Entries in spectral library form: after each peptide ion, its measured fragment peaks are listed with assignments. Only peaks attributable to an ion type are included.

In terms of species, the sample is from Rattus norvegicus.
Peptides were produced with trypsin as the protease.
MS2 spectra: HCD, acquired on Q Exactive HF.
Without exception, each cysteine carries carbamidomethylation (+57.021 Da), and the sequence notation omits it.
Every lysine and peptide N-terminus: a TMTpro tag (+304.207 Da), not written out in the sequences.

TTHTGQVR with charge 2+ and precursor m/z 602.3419
158.093	17.41 <y1-17>
175.119	100.00 <y1>
257.161	10.97 <y2-17>
274.188	19.13 <y2>
287.135	10.32 <int(TGQ)>
305.215	18.63 <intact tag>
373.212	10.71 <b4^2>
392.718	12.83 <b5-18^2>
402.247	7.43 <y3>
406.263	18.32 <b1>
424.194	15.19 <int(HTGQ)>
456.747	12.85 <b6-18^2>
459.268	16.93 <y4>
465.752	23.50 <b6^2>
507.311	17.18 <b2>
560.316	17.58 <y5>
616.375	7.93 <a3>
644.371	9.90 <b3>
680.348	16.08 <y6-17>
697.375	20.57 <y6>
798.423	11.66 <y7>
Confidence: 99%

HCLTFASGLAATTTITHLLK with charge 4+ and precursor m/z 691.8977
120.081	28.00 <F immonium>
171.113	4.71 <int(GL)>
187.144	4.99 <int(LT-28)>
215.139	6.26 <int(LT)>
221.128	7.76 <int(TF-28)>
221.640	7.62 <b1^2>
239.114	6.91 <int(TH)>
249.123	4.76 <int(TF)>
251.150	5.44 <int(HL)>
258.145	6.15 <int(SGL)>
301.655	56.01 <b2^2>
305.214	14.43 <intact tag>
352.198	7.75 <int(ITH)>
358.197	19.74 <b3^2>
399.716	100.00 <b4-18^2>
407.777	5.09 <y4^2>
408.721	23.54 <b4^2>
414.278	12.51 <a1>
442.273	56.84 <b1>
451.320	63.87 <y1>
473.250	10.45 <b5-18^2>
482.256	9.79 <b5^2>
517.774	7.59 <b6^2>
552.285	6.32 <b7-18^2>
564.404	41.38 <y2>
580.795	8.29 <b8-18^2>
589.801	5.25 <b8^2>
602.304	19.27 <b2>
677.488	24.18 <y3>
715.388	9.90 <b3>
798.425	6.82 <b4-18>
814.547	15.28 <y4>
816.436	6.10 <b4>
915.595	13.06 <y5>
Confidence: 99%

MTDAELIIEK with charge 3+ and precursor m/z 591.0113
199.181	10.42 <int(LI-28)>
201.087	4.88 <int(AE)>
215.139	7.56 <int(EL-28)>
227.176	3.34 <int(LI)>
243.134	6.56 <int(EL)>
281.680	1.78 <y2-18^2>
305.214	18.15 <intact tag>
408.260	3.75 <a1>
436.255	17.79 <b1>
451.320	59.72 <y1>
537.303	5.66 <b2>
562.352	8.89 <y2-18>
580.363	42.97 <y2>
652.330	50.68 <b3>
693.447	22.07 <y3>
695.372	2.63 <a4>
723.367	33.72 <b4>
806.530	4.05 <y4>
824.414	16.19 <a5>
852.409	100.00 <b5>
937.500	4.13 <a6>
965.493	19.79 <b6>
Confidence: 99%